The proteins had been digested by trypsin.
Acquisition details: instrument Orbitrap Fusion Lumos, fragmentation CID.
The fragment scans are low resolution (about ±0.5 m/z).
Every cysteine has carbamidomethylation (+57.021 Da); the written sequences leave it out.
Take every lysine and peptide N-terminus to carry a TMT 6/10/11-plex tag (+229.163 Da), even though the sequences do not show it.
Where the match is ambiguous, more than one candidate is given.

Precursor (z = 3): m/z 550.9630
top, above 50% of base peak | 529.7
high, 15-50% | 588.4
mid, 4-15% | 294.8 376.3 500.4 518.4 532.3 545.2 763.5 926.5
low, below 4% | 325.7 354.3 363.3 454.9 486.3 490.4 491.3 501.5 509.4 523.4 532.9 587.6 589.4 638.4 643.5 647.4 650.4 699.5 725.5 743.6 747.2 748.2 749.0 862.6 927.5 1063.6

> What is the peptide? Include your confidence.
LCM(+15.99)LYHPDK (99%)

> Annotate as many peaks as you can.
y1 = 376.3; y2 = 491.3; y3 = 588.4; y3++ = 294.8; y4 = 725.5; y4++ = 363.3; b3 = 650.4; b4 = 763.5; b5 = 926.5; b6 = 1063.6; b6++ = 532.3; b5-H2O++ = 454.9; prec-H2O+++ = 545.2; y3 isotope = 589.4; b5 isotope = 927.5

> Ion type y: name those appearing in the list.
y1, y2, y3 and y4.